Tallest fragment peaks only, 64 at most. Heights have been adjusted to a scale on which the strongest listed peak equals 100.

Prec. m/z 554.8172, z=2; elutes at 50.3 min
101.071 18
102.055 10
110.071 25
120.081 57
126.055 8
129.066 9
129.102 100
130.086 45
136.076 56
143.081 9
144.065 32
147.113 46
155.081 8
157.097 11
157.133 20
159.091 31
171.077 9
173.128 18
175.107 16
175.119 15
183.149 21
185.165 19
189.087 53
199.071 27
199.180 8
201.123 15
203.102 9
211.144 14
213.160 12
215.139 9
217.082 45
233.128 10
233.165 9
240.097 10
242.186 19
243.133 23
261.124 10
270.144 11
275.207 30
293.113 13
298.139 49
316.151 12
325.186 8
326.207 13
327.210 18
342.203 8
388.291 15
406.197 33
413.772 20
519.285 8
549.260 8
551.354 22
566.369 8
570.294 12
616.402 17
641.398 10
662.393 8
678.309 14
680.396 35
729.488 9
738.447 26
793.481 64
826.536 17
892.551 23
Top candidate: DTVLEYLKK
Reliability: very strong, 99%
Alternative assignments: -
Elemental formula: C51H85N11O16
Calculated monoisotopic mass: 1107.6176 Da
Precursor error: +2.0 ppm
Intensity explained: 50%
Cleavages seen: 7 of 8
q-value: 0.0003
Species: Drosophila melanogaster
Observed mass: 1107.620 Da
Order taken from the database: D1-T2
Assigned peaks: 147.113 = y1 +K | 275.207 = y2 +K | 388.291 = y3 +L | 551.354 = y4 +Y | 680.396 = y5 +E | 793.481 = y6 +L | 892.551 = y7 +V | 217.082 = b2 +DT | 316.151 = b3 +V | 129.102 = y1-H2O | 130.086 = y1-NH3 | 199.071 = b2-H2O | 298.139 = b3-H2O | 189.087 = a2 | 342.203 = VLE internal | 406.197 = LEY internal | 519.285 = LEYL internal | 102.055 = E immonium | 136.076 = Y immonium

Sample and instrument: Taxonomy: Drosophila melanogaster. The peptides result from digestion with trypsin. Fragmentation was carried out by HCD, with Q Exactive as the instrument.